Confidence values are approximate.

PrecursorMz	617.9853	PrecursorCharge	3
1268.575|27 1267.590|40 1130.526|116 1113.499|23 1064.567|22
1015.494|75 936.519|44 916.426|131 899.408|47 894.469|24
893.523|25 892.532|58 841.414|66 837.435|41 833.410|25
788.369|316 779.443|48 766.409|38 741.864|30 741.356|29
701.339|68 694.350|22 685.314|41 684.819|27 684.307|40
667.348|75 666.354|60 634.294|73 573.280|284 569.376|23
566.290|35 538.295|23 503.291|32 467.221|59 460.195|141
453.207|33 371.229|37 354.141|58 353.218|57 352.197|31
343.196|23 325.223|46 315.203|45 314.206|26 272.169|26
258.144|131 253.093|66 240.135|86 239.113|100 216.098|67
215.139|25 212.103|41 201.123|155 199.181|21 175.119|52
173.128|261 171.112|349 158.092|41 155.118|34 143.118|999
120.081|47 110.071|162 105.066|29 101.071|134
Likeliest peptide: GLSILTHDVQSQLN(-17.03)MGR (70%); something else (30%)
What each peak is: a(2) at 143.118 | b(2) at 171.112 | y(7) at 788.369 | y(5) at 573.280 | int LS-28 at 173.128 | Imm-H at 110.071 | int LS at 201.123 | y(4) at 460.195 | Imm-Q at 101.071 | b(3) at 258.144 | y(8) at 916.426 | y(10) at 1130.526 | int TH at 239.113 | b(3)-18 at 240.135 | y(9) at 1015.494 | y(11)^2 at 634.294 | y(6) at 701.339 | int QS at 216.098 | int HD at 253.093 | y(15)^2 at 841.414 | int LTHD at 467.221 | int THD at 354.141 | b(4)-18 at 353.218 | y(1) at 175.119 | y(8)-17 at 899.408 | b(9) at 936.519 | b(8) at 837.435 | y(1)-17 at 158.092 | y(6)-17 at 684.307 | y(11) at 1267.590 | b(4) at 371.229 | int THDV at 453.207 | int LTH at 352.197 | y(13)^2 at 741.356 | y(12)^2 at 684.819 | int LSI at 314.206 | int LT at 215.139 | y(10)-17 at 1113.499 | b(10) at 1064.567

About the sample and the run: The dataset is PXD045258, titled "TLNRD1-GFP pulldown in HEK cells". Sample origin: Homo sapiens. Sample conditions: strain: HEK293T; material: cell lysate; genotype: transient expression of GFP-TLNRD1; treatment: GFP-TLNRD1 bait; medium: DMEM with 10% fetal bovine serum; extract: GFP-Trap pulldown. Enzymatic digestion was performed using trypsin. Fragment spectra were generated by HCD and measured on Orbitrap Fusion Lumos.